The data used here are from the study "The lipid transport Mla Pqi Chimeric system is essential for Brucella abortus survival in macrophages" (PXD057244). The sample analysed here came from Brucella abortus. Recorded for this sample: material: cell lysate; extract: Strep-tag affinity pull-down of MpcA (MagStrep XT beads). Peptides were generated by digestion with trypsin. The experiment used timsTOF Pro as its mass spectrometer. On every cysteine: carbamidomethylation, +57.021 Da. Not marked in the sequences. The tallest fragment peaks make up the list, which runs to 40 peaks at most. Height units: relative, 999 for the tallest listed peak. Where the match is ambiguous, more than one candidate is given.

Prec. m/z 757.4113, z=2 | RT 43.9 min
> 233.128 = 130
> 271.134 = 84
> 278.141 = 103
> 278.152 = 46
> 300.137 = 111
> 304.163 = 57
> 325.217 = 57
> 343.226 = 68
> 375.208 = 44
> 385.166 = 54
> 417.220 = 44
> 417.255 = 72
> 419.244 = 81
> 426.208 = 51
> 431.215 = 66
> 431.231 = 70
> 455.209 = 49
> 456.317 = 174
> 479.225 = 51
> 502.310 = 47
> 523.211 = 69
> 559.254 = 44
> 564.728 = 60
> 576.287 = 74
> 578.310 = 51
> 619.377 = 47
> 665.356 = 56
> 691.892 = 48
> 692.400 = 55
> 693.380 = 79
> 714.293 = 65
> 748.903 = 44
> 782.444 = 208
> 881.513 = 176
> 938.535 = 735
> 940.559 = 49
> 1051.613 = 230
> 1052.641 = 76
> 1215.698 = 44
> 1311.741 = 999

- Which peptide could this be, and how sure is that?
  MAPYLGVYYLPVK
Est. probability: 0.99
Lower-ranked matches: none

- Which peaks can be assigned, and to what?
  y11 1311.741, y8 938.535, y9 1051.613, y6 782.444, y7 881.513, y4 456.317, b3 300.137, b5 576.287, internal PYLG 431.231, y12++ 691.892, y5 619.377, p-NH3++ 748.903

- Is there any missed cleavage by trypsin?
  No, none.

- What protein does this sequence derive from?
  Oligopeptide ABC transporter, periplasmic oligopeptide-binding protein (BruAb2_0684, Q577U3), residues 274 to 286.

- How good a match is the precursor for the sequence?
  Theoretical m/z 757.4098; mass error +2.0 ppm.